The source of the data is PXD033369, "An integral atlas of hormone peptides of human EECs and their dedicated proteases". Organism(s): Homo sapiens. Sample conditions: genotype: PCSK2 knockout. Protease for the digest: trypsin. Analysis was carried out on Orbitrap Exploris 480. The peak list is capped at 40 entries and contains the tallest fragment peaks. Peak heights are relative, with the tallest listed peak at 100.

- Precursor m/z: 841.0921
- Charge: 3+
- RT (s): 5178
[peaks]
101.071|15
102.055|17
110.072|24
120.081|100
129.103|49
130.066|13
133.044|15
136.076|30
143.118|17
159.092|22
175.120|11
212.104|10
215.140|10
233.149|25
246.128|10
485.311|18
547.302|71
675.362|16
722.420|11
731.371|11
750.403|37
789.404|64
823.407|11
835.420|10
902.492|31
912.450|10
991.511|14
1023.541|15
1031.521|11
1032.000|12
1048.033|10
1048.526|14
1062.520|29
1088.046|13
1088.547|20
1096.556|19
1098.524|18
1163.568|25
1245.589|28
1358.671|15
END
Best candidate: [-17.0265]-QAFPNTNRWFLTC[+57.0215]INQPQFR
Confidence: 0.90
Theoretical neutral mass: 2520.2121 Da
Error: +16.8 ppm
Explained intensity: 65%
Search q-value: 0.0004
Protein's organism: Homo sapiens
Order not fixed by the main ion series: Q1-F3, N5-R8, P17-F19
Fragment annotation: imm(Q) at 101.071, imm(F) at 120.081, imm(C(cam)) at 133.044, imm(W) at 159.092, y1 at 175.120, internal PN at 212.104, internal LT at 215.140, y4 at 547.302, y5 at 675.362, y17³⁺ at 731.371, y6 at 789.404, p-NH3³⁺ at 835.420, y7 at 902.492, b8 at 912.450, y16²⁺ at 1048.033, y16²⁺+i at 1048.526, y8 at 1062.520, y17-NH3²⁺ at 1088.046, y17-NH3²⁺+i at 1088.547, y17²⁺ at 1096.556, b9 at 1098.524, y9 at 1163.568, b10 at 1245.589, b11 at 1358.671